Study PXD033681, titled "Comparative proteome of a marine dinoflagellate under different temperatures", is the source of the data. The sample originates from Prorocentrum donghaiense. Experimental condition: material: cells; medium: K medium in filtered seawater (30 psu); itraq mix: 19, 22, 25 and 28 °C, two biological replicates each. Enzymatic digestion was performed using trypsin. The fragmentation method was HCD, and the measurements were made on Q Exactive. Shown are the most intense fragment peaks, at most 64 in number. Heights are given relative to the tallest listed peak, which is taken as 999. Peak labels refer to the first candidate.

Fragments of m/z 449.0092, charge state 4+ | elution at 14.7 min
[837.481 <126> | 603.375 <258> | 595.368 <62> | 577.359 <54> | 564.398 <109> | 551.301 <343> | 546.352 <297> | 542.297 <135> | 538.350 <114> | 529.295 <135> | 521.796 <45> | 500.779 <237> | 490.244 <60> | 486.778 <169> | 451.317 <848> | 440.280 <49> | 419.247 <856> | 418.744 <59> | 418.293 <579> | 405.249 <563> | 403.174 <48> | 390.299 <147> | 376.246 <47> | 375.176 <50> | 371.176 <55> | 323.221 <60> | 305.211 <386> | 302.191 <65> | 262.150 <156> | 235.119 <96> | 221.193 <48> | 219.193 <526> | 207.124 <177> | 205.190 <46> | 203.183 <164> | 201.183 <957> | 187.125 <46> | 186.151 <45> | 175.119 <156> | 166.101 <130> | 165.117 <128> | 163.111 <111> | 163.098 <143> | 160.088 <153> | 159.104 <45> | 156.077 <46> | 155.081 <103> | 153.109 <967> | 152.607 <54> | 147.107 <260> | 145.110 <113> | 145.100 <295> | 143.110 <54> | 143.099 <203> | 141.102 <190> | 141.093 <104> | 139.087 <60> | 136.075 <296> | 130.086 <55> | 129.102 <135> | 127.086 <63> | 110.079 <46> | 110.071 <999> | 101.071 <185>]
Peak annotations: {"451.32": "y1", "538.35": "y2", "595.37": "y3", "418.29": "b1", "546.35": "b2", "603.38": "b3", "837.48": "b5", "419.25": "b5^2", "500.78": "b6^2", "551.30": "b7^2", "577.36": "y3-H2O", "542.30": "b7-H2O^2", "390.30": "a1", "127.09": "int GP-CO", "155.08": "int GP", "207.12": "int PH-CO", "235.12": "int PH", "101.07": "imm. Q", "110.07": "imm. H", "136.08": "imm. Y", "305.21": "whole tag"}
ID: [iTRAQ8plex]-IQGPHYTPGSK[iTRAQ8plex] (prob. 99%)
Calculated mass: 1792.0093 Da
Error: -0.9 ppm
Share of listed intensity explained: 48%
Bonds covered: 9 of 10
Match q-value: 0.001
Neutral mass: 1792.008 Da